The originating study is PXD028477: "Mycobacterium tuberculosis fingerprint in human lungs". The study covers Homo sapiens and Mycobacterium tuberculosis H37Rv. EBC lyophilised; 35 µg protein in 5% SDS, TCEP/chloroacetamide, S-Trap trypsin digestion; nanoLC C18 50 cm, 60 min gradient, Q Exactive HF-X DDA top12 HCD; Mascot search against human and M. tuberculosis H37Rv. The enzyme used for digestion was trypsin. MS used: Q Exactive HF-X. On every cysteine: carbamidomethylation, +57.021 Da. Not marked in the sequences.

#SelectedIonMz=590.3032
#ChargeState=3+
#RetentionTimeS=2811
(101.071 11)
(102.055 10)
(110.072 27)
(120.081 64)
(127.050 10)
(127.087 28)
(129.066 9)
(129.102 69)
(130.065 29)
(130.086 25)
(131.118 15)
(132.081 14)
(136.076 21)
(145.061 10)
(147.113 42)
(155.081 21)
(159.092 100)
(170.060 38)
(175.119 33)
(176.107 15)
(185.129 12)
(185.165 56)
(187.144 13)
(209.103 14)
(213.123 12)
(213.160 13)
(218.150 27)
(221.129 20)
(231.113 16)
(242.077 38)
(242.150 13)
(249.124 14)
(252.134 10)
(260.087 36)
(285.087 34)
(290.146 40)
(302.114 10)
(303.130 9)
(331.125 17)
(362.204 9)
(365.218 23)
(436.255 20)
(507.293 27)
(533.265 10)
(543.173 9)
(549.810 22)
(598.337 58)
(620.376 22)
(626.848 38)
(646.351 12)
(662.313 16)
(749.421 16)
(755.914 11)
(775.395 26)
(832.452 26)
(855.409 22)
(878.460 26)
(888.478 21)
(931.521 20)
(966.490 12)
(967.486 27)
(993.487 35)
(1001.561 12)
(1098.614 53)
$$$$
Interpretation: GSDAWGPPLLLEKDDR
Estimated confidence: 99%
Modifications: none
Theoretical neutral mass: 1767.8792 Da
Mass error: +4.9 ppm
Bond coverage: 13 of 15
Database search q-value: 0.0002
From protein: Tyrosine-protein kinase receptor Tie-1 (TIE1, P35590)
Species: Homo sapiens
Precursor neutral mass: 1767.888 Da
Peak annotations: 102.055 -> E immonium | 127.050 -> b2-18 | 145.061 -> b2 | 159.092 -> W immonium | 175.119 -> y1 | 242.077 -> b3-18 | 252.134 -> int. GPP | 260.087 -> b3 | 290.146 -> y2 | 303.130 -> a4 | 331.125 -> b4 | 365.218 -> int. GPPL | 533.265 -> y4 | 549.810 -> y9(2+) | 598.337 -> y10(2+) | 626.848 -> y11(2+) | 662.313 -> y5 | 775.395 -> y6 | 888.478 -> y7 | 1001.561 -> y8 | 1098.614 -> y9